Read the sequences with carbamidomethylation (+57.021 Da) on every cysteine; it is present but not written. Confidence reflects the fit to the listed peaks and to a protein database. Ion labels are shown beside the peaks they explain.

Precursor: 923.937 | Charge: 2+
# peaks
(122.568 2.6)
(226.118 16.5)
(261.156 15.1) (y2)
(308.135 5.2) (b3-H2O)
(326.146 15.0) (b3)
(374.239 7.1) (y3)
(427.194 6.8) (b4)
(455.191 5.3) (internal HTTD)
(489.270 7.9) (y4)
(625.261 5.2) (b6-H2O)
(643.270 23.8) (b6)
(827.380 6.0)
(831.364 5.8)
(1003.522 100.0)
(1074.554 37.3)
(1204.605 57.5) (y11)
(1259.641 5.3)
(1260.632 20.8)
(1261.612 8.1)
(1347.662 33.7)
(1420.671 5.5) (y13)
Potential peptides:
- TSHTTDPSSETTIDLNK | 0.90
Modified residues: none
Formula: C75H123N21O33
Theoretical neutral mass: 1845.8592 Da
Explained intensity: 40%
Bonds covered: 6 of 16
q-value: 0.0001
Protein match: KRR1 small subunit processome component (LOC113498520, A0A7E5W170)
Location: 308-324
Taxon: Trichoplusia ni
Measured neutral mass: 1845.859 Da

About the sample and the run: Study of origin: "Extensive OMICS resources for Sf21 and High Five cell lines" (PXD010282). Organisms in this study: Spodoptera frugiperda and Trichoplusia ni. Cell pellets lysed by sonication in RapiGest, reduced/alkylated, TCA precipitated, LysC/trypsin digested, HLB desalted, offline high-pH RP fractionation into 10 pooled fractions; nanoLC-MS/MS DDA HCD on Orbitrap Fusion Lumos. Sample conditions: strain: High Five; material: cells; extract: tryptic peptides, high pH reversed-phase prefractionated; method: MaxQuant Andromeda peak list, HCD FTMS. The digestion used trypsin. Charge deconvolution was applied to those fragments whose charge was readable.